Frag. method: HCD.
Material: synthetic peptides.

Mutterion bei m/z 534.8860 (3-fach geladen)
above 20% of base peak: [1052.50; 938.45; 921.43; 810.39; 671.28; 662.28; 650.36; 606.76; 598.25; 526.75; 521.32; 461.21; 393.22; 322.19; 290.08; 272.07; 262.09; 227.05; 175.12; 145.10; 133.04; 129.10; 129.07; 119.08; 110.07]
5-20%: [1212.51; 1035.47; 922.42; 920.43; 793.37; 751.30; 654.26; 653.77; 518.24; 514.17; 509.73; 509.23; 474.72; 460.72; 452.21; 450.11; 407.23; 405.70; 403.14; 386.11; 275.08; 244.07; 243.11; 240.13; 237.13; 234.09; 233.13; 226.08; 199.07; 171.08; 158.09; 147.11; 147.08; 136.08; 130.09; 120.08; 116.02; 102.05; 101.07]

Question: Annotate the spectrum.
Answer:
101.07  imm. Q
102.05  imm. E
120.08  imm. F
133.04  imm. C(cam)
158.09  y1-NH3
175.12  y1
234.09  a2
243.11  int. NQ
244.07  b2-H2O
262.09  b2
272.07  int. C[Carbamidomethyl]E-H2O
275.08  int. C[Carbamidomethyl]N
290.08  int. C[Carbamidomethyl]E
322.19  y2
393.22  y3
403.14  int. C[Carbamidomethyl]NQ
405.70  y6++
450.11  int. C[Carbamidomethyl]EC[Carbamidomethyl]
460.72  y7-H2O++
461.21  y7-NH3++
518.24  y8-NH3++
521.32  y4
526.75  y8++
598.25  y9-NH3++
606.76  y9++
650.36  y5
662.28  y10-H2O++
671.28  y10++
751.30  y11++
793.37  y6-NH3
810.39  y6
921.43  y7-NH3
938.45  y7
1035.47  y8-NH3
1052.50  y8

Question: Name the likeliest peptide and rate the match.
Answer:
1. TC[Carbamidomethyl]EC[Carbamidomethyl]NQC[Carbamidomethyl]EKAFR | 99%

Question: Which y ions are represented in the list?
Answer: y1, y2, y3, y4, y5, y6, y7, y8, y9, y10 and y11.

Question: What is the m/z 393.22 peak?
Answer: The ion at m/z 393.22 is y3, corresponding to the last 3 residues (AFR), charge 1+.

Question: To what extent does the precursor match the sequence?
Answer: Theoretical m/z = 534.8868, thus error = -1.4 ppm.